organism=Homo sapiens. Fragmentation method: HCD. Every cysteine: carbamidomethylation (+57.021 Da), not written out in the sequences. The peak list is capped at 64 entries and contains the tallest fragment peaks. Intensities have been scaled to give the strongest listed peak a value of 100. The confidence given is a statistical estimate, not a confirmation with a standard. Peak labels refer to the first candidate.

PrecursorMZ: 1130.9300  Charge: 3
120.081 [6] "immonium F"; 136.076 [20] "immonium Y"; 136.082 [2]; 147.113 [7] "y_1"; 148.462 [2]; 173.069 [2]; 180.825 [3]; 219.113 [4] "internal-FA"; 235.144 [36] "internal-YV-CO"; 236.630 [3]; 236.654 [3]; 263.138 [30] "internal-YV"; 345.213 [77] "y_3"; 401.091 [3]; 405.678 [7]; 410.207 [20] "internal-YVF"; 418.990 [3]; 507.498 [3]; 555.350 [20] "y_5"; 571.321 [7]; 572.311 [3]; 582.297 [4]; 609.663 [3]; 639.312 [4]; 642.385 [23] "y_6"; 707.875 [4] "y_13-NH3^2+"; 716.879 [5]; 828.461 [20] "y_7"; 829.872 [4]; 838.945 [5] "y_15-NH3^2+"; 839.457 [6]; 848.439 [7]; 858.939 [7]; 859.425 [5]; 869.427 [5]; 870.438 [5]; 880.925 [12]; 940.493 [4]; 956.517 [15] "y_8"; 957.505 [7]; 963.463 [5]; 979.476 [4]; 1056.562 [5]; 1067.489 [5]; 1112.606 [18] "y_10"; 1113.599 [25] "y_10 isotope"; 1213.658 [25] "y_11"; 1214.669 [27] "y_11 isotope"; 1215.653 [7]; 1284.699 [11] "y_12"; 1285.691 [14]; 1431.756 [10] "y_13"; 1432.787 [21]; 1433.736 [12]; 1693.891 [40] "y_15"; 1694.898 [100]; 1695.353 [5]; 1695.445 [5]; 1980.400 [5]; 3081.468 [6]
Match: LPRVNYAHNGKQYRYVFATGVQWSPIPTK
Confidence in the match: strong, 90%
PTMs: none
Chemical formula: C158H236N44O40
Monoisotopic mass: 3389.7785 Da
Intensity explained: 59%
Backbone bonds with an ion: 11 of 28
Source protein: Beta,beta-carotene 15,15'-dioxygenase (BCO1, Q9HAY6)
Protein's organism: Homo sapiens
Observed mass: 3389.768 Da